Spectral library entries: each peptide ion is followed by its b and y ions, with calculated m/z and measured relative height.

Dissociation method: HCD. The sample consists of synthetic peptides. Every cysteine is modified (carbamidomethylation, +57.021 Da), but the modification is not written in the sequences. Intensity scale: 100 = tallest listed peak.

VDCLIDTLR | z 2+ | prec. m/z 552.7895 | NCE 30
m/z=175.119; ab=6; label=y1
m/z=215.103; ab=20; label=b2
m/z=288.203; ab=3; label=y2
m/z=309.184; ab=1; label=y5++
m/z=375.133; ab=36; label=b3
m/z=389.251; ab=21; label=y3
m/z=445.742; ab=16; label=y7++
m/z=488.217; ab=8; label=b4
m/z=503.255; ab=2; label=y8++
m/z=504.278; ab=56; label=y4
m/z=601.301; ab=1; label=b5
m/z=617.362; ab=100; label=y5
m/z=730.446; ab=53; label=y6
m/z=890.476; ab=52; label=y7
m/z=1005.503; ab=41; label=y8

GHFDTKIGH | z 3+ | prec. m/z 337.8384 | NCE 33
m/z=156.077; ab=100; label=y1
m/z=195.088; ab=87; label=b2
m/z=213.098; ab=65; label=y2
m/z=227.642; ab=3; label=y4++
m/z=278.166; ab=5; label=y5++
m/z=326.182; ab=34; label=y3
m/z=342.156; ab=12; label=b3
m/z=454.277; ab=9; label=y4
m/z=457.183; ab=12; label=b4
m/z=555.325; ab=2; label=y5
m/z=670.352; ab=2; label=y6

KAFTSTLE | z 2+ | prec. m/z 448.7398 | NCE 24
m/z=148.060; ab=100; label=y1
m/z=200.139; ab=1; label=b2
m/z=261.145; ab=23; label=y2
m/z=318.671; ab=1; label=b6++
m/z=347.208; ab=4; label=b3
m/z=362.192; ab=2; label=y3
m/z=375.213; ab=1; label=b7++
m/z=448.255; ab=7; label=b4
m/z=535.287; ab=4; label=b5
m/z=550.272; ab=3; label=y5
m/z=636.335; ab=53; label=b6
m/z=697.340; ab=1; label=y6
m/z=749.419; ab=63; label=b7

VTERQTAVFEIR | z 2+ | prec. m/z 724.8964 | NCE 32
m/z=175.119; ab=42; label=y1
m/z=201.123; ab=6; label=b2
m/z=288.203; ab=100; label=y2
m/z=393.709; ab=2; label=b7++
m/z=417.246; ab=4; label=y3
m/z=443.243; ab=2; label=b8++
m/z=486.267; ab=11; label=b4
m/z=516.777; ab=2; label=b9++
m/z=560.317; ab=28; label=y9++
m/z=564.314; ab=11; label=y4
m/z=581.299; ab=2; label=b10++
m/z=614.326; ab=3; label=b5
m/z=624.838; ab=4; label=y10++
m/z=663.382; ab=7; label=y5
m/z=675.362; ab=2; label=y11++
m/z=715.373; ab=3; label=b6
m/z=734.420; ab=12; label=y6
m/z=786.410; ab=9; label=b7
m/z=835.467; ab=15; label=y7
m/z=885.479; ab=17; label=b8
m/z=963.526; ab=18; label=y8
m/z=1032.547; ab=11; label=b9
m/z=1161.590; ab=66; label=b10
m/z=1274.674; ab=9; label=b11

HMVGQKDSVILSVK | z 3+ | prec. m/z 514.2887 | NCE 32
m/z=147.113; ab=100; label=y1
m/z=246.181; ab=15; label=y2
m/z=269.107; ab=63; label=b2
m/z=333.213; ab=34; label=y3
m/z=368.175; ab=23; label=b3
m/z=398.692; ab=36; label=b7++
m/z=425.197; ab=20; label=b4
m/z=442.208; ab=31; label=b8++
m/z=446.297; ab=26; label=y4
m/z=491.742; ab=7; label=b9++
m/z=494.806; ab=10; label=y9++
m/z=548.284; ab=11; label=b10++
m/z=553.255; ab=38; label=b5
m/z=559.381; ab=31; label=y5
m/z=587.346; ab=14; label=y11++
m/z=636.880; ab=26; label=y12++
m/z=648.342; ab=8; label=b12++
m/z=658.450; ab=11; label=y6
m/z=697.877; ab=5; label=b13++
m/z=702.400; ab=20; label=y13++
m/z=745.482; ab=39; label=y7
m/z=796.377; ab=7; label=b7
m/z=860.509; ab=47; label=y8
m/z=883.409; ab=5; label=b8
m/z=982.477; ab=5; label=b9
m/z=988.604; ab=8; label=y9
m/z=1095.562; ab=5; label=b10

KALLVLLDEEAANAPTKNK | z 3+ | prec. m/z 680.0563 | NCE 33
m/z=147.113; ab=19; label=y1
m/z=200.139; ab=13; label=b2
m/z=261.156; ab=22; label=y2
m/z=294.179; ab=12; label=y5++
m/z=313.223; ab=14; label=b3
m/z=329.698; ab=6; label=y6++
m/z=376.276; ab=3; label=b7++
m/z=386.719; ab=9; label=y7++
m/z=389.251; ab=10; label=y3
m/z=422.238; ab=15; label=y8++
m/z=426.307; ab=24; label=b4
m/z=457.756; ab=15; label=y9++
m/z=490.298; ab=7; label=y4
m/z=498.310; ab=5; label=b9++
m/z=525.376; ab=46; label=b5
m/z=562.832; ab=10; label=b10++
m/z=586.799; ab=7; label=y11++
m/z=587.351; ab=100; label=y5
m/z=598.350; ab=4; label=b11++
m/z=638.460; ab=34; label=b6
m/z=644.312; ab=14; label=y12++
m/z=658.388; ab=33; label=y6
m/z=700.854; ab=16; label=y13++
m/z=726.409; ab=5; label=b14++
m/z=751.544; ab=20; label=b7
m/z=757.396; ab=29; label=y14++
m/z=772.431; ab=46; label=y7
m/z=806.931; ab=18; label=y15++
m/z=843.468; ab=42; label=y8
m/z=863.473; ab=18; label=y16++
m/z=866.571; ab=24; label=b8
m/z=914.505; ab=31; label=y9
m/z=920.015; ab=10; label=y17++
m/z=955.533; ab=11; label=y18++
m/z=995.614; ab=23; label=b9
m/z=1043.548; ab=14; label=y10
m/z=1124.656; ab=22; label=b10
m/z=1172.591; ab=8; label=y11
m/z=1195.693; ab=11; label=b11
m/z=1266.730; ab=7; label=b12
m/z=1287.618; ab=15; label=y12
m/z=1400.702; ab=10; label=y13
m/z=1513.786; ab=4; label=y14

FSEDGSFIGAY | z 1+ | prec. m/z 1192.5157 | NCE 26
m/z=182.081; ab=5; label=y1
m/z=235.108; ab=6; label=b2
m/z=253.118; ab=3; label=y2
m/z=310.140; ab=9; label=y3
m/z=364.150; ab=6; label=b3
m/z=423.224; ab=14; label=y4
m/z=479.177; ab=21; label=b4
m/z=536.199; ab=26; label=b5
m/z=570.292; ab=33; label=y5
m/z=623.231; ab=41; label=b6
m/z=657.324; ab=5; label=y6
m/z=714.346; ab=8; label=y7
m/z=770.299; ab=89; label=b7
m/z=829.373; ab=13; label=y8
m/z=883.383; ab=100; label=b8
m/z=940.405; ab=34; label=b9
m/z=958.415; ab=8; label=y9
m/z=1011.442; ab=70; label=b10
m/z=1045.447; ab=2; label=y10

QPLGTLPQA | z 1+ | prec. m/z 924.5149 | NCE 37
m/z=218.114; ab=17; label=y2
m/z=226.119; ab=68; label=b2
m/z=315.166; ab=100; label=y3
m/z=339.203; ab=15; label=b3

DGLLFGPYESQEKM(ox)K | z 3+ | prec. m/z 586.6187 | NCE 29
m/z=147.113; ab=4; label=y1
m/z=173.056; ab=7; label=b2
m/z=286.140; ab=57; label=b3
m/z=294.148; ab=5; label=y2
m/z=383.692; ab=1; label=y6++
m/z=399.224; ab=7; label=b4
m/z=422.243; ab=4; label=y3
m/z=529.745; ab=2; label=y8++
m/z=551.286; ab=3; label=y4
m/z=578.271; ab=44; label=y9++
m/z=606.782; ab=92; label=y10++
m/z=679.344; ab=2; label=y5
m/z=680.316; ab=100; label=y11++
m/z=736.858; ab=44; label=y12++
m/z=766.376; ab=12; label=y6
m/z=793.400; ab=2; label=y13++
m/z=895.419; ab=10; label=y7
m/z=1058.482; ab=6; label=y8
m/z=1155.535; ab=3; label=y9
m/z=1212.557; ab=5; label=y10

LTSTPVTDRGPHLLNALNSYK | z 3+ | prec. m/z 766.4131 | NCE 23
m/z=147.113; ab=6; label=y1
m/z=215.139; ab=22; label=b2
m/z=403.219; ab=8; label=b4
m/z=631.828; ab=3; label=b12++
m/z=688.370; ab=7; label=b13++
m/z=695.372; ab=29; label=y6
m/z=700.388; ab=2; label=b7
m/z=741.912; ab=15; label=y13++
m/z=744.912; ab=3; label=b14++
m/z=809.415; ab=3; label=y7
m/z=815.415; ab=4; label=b8
m/z=849.950; ab=8; label=y15++
m/z=922.499; ab=6; label=y8
m/z=948.010; ab=100; label=y17++
m/z=994.532; ab=3; label=b19++
m/z=998.534; ab=9; label=y18++
m/z=1035.583; ab=3; label=y9
m/z=1042.050; ab=49; label=y19++
m/z=1092.574; ab=7; label=y20++